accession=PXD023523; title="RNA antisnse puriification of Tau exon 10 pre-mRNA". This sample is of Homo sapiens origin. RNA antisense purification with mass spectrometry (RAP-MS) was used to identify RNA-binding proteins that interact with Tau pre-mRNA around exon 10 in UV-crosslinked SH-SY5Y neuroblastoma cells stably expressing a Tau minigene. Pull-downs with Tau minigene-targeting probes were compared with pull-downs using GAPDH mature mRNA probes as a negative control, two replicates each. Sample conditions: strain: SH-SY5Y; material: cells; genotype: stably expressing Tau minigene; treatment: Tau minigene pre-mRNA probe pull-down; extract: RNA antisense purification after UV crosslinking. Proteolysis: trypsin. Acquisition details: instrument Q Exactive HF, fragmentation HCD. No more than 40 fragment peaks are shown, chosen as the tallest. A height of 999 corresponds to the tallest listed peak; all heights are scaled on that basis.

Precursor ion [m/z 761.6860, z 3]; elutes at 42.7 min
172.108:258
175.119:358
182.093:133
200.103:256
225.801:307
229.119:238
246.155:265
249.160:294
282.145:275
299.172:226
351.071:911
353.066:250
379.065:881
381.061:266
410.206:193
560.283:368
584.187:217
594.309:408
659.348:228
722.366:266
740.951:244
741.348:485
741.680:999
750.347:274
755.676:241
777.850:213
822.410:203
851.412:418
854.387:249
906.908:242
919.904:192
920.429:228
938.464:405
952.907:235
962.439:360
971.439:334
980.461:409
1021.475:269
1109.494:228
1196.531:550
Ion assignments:
- 172.108: a2
- 182.093: b2-H2O
- 200.103: b2
- 282.145: b3-NH3
- 299.172: b3
- 410.206: b4-H2O
- 594.309: y6
- 722.366: y7
- 755.676: prec-H2O+++
- 851.412: y8
- 854.387: y15-NH3++
- 919.904: y16-NH3++
- 962.439: y9-H2O
- 980.461: y9
- 1109.494: y10
- 1196.531: y11
Possible identities: {"QAVEMKNDK[Carbamyl]SEEEQSSSSVK": 0.30, "QAVEMK[Carbamyl]NDKSEEEQSSSSVK": 0.10}
The doubt is over which residue is modified.
Precursor neutral mass: 2282.036 Da